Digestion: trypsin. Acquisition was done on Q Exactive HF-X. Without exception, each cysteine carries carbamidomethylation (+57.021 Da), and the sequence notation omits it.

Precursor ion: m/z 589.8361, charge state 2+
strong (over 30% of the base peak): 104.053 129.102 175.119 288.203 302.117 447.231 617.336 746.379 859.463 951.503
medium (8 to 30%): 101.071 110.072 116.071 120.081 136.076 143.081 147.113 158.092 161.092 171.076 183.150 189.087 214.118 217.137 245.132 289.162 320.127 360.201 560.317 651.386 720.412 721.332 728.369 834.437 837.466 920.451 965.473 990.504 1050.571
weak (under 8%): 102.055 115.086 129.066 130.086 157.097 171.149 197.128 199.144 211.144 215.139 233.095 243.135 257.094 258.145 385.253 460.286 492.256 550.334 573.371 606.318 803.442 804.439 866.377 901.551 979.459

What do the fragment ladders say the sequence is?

A neutral mass of 1177.658 Da follows from the precursor at m/z 589.8361 with charge 2+.

Reading the y ions from the C-terminus, with water plus a proton (19.018) as the start:
y1 175.119: +156.101 = R
y? 550.334: +375.215 = an unread stretch
y? 651.386: +101.052 = T
y? 837.466: +186.080 = W
y? 951.503: +114.037 = N
y? 1050.571: +99.068 = V
Mass difference, last y ion to MH+: 128.09 = K

Reading, N- to C-terminus: KVNWT<375.215>R (unresolved stretches are given as masses).

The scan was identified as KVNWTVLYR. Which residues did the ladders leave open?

Gap 375.215 -> VLY (375.216)
Calculated mass 1177.661 Da; observed 1177.658 Da.

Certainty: 99%
Peak annotations:
ion	m/z
y(1)	175.119
y(4)	550.334
y(5)	651.386
y(6)	837.466
y(7)	951.503
y(8)	1050.571
y(1)-NH3	158.092
b(2)-NH3	211.144
Y immonium	136.076